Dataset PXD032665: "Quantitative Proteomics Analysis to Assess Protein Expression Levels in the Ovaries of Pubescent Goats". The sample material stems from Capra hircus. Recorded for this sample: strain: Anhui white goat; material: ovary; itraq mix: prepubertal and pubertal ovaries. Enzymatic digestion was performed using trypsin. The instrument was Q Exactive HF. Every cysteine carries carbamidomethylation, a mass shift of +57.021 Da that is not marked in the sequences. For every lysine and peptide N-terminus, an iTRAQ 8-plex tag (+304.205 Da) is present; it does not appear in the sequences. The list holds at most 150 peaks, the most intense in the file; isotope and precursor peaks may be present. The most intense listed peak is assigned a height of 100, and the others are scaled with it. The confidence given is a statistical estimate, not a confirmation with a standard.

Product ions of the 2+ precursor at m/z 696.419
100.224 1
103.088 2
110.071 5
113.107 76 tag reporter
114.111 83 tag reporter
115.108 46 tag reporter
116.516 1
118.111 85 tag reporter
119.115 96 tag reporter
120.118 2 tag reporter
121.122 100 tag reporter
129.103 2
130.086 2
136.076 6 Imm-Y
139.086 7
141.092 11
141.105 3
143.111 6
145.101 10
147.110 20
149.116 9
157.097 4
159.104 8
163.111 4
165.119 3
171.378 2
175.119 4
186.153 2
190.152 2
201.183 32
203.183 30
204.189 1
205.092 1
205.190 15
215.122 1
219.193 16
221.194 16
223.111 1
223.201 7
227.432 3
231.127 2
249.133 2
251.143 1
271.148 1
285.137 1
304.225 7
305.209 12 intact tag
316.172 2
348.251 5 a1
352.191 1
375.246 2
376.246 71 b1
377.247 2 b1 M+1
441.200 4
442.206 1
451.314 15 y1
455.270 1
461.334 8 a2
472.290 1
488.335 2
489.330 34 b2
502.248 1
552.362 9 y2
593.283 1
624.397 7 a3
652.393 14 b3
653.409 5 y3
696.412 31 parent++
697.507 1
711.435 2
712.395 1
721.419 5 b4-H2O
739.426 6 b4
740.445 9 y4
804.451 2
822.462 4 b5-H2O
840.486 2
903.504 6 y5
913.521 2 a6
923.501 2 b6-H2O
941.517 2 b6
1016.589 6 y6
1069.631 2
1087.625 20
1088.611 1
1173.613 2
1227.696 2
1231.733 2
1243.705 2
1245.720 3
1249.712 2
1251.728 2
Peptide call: ALYSTTK (prob. 99%)
Modified residues: only the fixed ones | Calculated monoisotopic mass: 1390.8281 Da | Intensity explained: 71% | Backbone bonds with an ion: 6 of 6 | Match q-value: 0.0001 | Order taken from the database: none